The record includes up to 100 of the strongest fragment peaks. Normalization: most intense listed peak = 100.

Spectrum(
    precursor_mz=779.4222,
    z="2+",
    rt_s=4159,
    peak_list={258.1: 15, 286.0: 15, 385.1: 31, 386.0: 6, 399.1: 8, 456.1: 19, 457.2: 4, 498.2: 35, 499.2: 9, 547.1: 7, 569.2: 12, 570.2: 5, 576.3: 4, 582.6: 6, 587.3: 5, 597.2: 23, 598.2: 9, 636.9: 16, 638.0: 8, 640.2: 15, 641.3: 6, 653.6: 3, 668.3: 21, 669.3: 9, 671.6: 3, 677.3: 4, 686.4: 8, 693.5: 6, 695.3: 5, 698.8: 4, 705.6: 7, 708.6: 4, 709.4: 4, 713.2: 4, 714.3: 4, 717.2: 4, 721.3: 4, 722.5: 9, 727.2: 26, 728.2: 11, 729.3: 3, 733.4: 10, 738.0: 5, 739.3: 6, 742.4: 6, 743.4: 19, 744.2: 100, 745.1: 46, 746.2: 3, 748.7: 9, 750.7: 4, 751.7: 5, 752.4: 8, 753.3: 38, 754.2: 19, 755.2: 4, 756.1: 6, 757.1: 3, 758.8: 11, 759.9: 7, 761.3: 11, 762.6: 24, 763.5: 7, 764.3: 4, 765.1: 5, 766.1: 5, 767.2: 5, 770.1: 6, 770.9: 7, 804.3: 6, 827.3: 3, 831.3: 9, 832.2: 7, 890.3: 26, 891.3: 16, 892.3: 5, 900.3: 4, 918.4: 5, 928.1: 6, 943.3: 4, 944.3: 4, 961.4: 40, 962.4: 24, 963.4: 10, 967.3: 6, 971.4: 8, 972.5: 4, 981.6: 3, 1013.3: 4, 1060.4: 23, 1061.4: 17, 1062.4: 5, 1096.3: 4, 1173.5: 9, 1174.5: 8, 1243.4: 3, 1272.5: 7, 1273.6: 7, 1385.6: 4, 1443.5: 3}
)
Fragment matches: 399.1 = y(3) +SHR | 456.1 = y(4) +G | 569.2 = y(5) +L | 640.2 = y(6) +A | 727.2 = y(7) +S | 890.3 = y(8) +Y | 961.4 = y(9) +A | 1060.4 = y(10) +V | 1173.5 = y(11) +L | 1272.5 = y(12) +V | 636.9 = y(12)++ | 286.0 = b(2) +(cam)-DI | 385.1 = b(3) +V | 498.2 = b(4) +L | 597.2 = b(5) +V | 668.3 = b(6) +A | 831.3 = b(7) +Y | 918.4 = b(8) +S | 943.3 = y(9)-H2O | 900.3 = b(8)-H2O | 971.4 = b(9)-H2O | 258.1 = a(2) | 386.0 = b(3) 13C | 457.2 = y(4) 13C | 499.2 = b(4) 13C | 570.2 = y(5) 13C | 598.2 = b(5) 13C | 641.3 = y(6) 13C | 669.3 = b(6) 13C | 728.2 = y(7) 13C | 891.3 = y(8) 13C | 962.4 = y(9) 13C | 972.5 = b(9)-H2O 13C | 1061.4 = y(10) 13C | 1174.5 = y(11) 13C | 1273.6 = y(12) 13C
Call: (cam)-DIVLVAYSALGSHR
Confidence: fairly high, 85%
Also possible: other (very low, 15%)
Formula: C69H112N20O21; Calculated mass: 1556.8311 Da; Mass error: -0.8 ppm; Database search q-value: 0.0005; Precursor neutral mass: 1556.830 Da; Stretches of unproven order: D1-I2, S12-R14

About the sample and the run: Sample conditions: material: liver. The digest was prepared with trypsin. The peptide ions were fragmented by CID. Low-resolution MS/MS; allow 0.5 m/z on fragment masses.